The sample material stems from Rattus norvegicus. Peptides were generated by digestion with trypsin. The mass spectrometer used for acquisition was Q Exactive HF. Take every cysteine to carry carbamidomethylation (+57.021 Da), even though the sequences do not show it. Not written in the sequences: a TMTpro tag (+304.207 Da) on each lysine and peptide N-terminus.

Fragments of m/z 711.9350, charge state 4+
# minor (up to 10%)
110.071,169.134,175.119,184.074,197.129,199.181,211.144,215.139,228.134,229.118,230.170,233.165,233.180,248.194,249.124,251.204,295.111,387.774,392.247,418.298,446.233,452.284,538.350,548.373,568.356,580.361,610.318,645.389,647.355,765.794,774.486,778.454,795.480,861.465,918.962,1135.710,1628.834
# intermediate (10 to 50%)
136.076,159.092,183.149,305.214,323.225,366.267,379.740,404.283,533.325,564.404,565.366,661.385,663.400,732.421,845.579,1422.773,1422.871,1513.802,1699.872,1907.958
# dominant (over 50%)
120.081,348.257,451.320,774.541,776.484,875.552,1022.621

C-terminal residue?
It is lysine (K).

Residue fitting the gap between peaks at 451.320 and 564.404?
Observed 113.084, residue mass 113.084, matched to leucine or isoleucine (L/I).

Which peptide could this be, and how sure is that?
VTGTLVFILTGLSVFM[Oxidation]APILK (confidence 0.99)

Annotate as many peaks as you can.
{"F immonium": 120.081, "PI-CO internal": 183.149, "TL-H2O internal": 197.129, "PI internal": 211.144, "TL internal": 215.139, "FM[Oxidation] internal": 295.111, "tag ion": 305.214, "y4++": 387.774, "b1+": 404.283, "y1+": 451.320, "y2+": 564.404, "b4-H2O+": 645.389, "b4+": 663.400, "y4+": 774.541, "b5+": 776.484, "y5+": 845.579, "b6+": 875.552, "b7+": 1022.621, "b8+": 1135.710, "precursor++": 1422.871}

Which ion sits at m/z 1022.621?
Peak m/z 1022.621 -> b7+: the first 7 residues (VTGTLVF), charge 1+.

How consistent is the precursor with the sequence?
Calculation gives m/z 711.9347, hence an error of +0.5 ppm.

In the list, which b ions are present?
b1, b4, b5, b6, b7 and b8.

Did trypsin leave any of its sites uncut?
None.